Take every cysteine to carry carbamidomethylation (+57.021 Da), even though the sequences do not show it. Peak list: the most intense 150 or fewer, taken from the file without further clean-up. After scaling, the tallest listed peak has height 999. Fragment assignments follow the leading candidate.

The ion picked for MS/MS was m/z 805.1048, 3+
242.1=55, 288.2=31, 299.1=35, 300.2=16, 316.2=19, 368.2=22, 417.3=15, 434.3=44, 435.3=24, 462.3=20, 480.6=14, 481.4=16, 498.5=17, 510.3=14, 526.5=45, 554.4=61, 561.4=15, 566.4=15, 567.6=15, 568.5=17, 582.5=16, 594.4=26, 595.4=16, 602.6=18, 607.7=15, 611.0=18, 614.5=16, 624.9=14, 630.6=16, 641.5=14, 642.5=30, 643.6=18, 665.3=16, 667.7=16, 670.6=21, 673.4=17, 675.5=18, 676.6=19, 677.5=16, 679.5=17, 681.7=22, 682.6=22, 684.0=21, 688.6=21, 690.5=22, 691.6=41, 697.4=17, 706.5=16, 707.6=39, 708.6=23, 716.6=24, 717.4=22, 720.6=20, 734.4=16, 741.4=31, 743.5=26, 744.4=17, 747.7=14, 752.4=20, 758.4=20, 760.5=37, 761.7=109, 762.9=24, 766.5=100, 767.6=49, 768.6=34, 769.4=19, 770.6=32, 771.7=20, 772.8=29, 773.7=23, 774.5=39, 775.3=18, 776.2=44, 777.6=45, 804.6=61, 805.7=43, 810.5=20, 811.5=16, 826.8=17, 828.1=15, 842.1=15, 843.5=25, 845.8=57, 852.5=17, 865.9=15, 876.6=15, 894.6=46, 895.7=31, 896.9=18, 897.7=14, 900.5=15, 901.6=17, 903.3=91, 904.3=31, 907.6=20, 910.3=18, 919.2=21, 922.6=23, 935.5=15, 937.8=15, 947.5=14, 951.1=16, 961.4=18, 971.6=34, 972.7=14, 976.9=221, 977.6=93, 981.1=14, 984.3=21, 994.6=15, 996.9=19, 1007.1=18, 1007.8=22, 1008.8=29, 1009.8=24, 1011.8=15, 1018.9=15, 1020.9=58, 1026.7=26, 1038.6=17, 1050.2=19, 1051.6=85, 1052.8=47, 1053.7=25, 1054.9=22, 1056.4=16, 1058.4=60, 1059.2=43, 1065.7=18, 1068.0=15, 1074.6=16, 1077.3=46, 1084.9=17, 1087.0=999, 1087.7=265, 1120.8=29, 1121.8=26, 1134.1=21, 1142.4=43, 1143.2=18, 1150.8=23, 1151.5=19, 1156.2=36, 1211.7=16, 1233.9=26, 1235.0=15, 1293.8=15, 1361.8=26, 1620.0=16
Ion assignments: 242.1 -> b2, 299.1 -> b3, 462.3 -> b4, 554.4 -> y4, 760.5 -> b13++, 761.7 -> y19-H2O+++, 766.5 -> y6, 767.6 -> y6 isotope, 894.6 -> y7, 895.7 -> y7 isotope, 903.3 -> y15++, 976.9 -> y16++, 1007.8 -> y8, 1051.6 -> b18-H2O++, 1087.0 -> y18++, 1120.8 -> y9, 1134.1 -> b19++, 1150.8 -> y19++, 1233.9 -> y10, 1235.0 -> y10 isotope
Proposed peptides:
1) IQGYFDAWQALLLKPDIFFK	98%
Modifications: none
Chemical formula: C120H173N25O28
Intensity explained: 39%

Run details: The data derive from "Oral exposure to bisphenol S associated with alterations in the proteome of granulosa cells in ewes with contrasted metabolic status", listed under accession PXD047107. organism=Ovis aries. Experimental condition: strain: Ile-de-France; material: granulosa cells from preovulatory follicles; fraction: gel band 1. Peptides were generated by digestion with trypsin. What were the spectra measured on? LTQ Orbitrap Velos. MS2 resolution: low (0.5 m/z tolerance).